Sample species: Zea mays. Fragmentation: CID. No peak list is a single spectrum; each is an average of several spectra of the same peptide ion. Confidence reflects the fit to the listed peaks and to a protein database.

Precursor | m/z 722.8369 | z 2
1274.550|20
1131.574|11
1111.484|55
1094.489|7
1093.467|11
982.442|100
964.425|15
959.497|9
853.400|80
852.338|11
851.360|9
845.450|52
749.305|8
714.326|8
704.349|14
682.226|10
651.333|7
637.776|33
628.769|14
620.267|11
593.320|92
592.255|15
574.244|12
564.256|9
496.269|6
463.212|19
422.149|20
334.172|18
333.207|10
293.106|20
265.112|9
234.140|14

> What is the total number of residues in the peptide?
12 residues long.

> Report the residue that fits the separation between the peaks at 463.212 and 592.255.
Delta = 129.043; match: glutamate (E) (residue mass 129.043).

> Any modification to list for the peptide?
No, none.

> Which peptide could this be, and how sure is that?
GLYEEMEPYVSK
Conf.: confident, 99%

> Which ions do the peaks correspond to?
y2	234.140
internal YE-CO	265.112
internal YE	293.106
y3	333.207
b3	334.172
internal YEE	422.149
b4	463.212
y4	496.269
a5	564.256
b5-H2O	574.244
b5	592.255
y5	593.320
y10-H2O²⁺	628.769
y10²⁺	637.776
y6-H2O	704.349
b7	852.338
y7	853.400
y8-H2O	964.425
y8	982.442
y9-H2O	1093.467
y9	1111.484
y10	1274.550

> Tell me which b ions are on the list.
b3, b4, b5 and b7.

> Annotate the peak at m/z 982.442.
That peak, m/z 982.442, is y8: the last 8 residues (EMEPYVSK), charge 1+.

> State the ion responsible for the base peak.
The ion at m/z 982.442 is y8, corresponding to the last 8 residues (EMEPYVSK), charge 1+.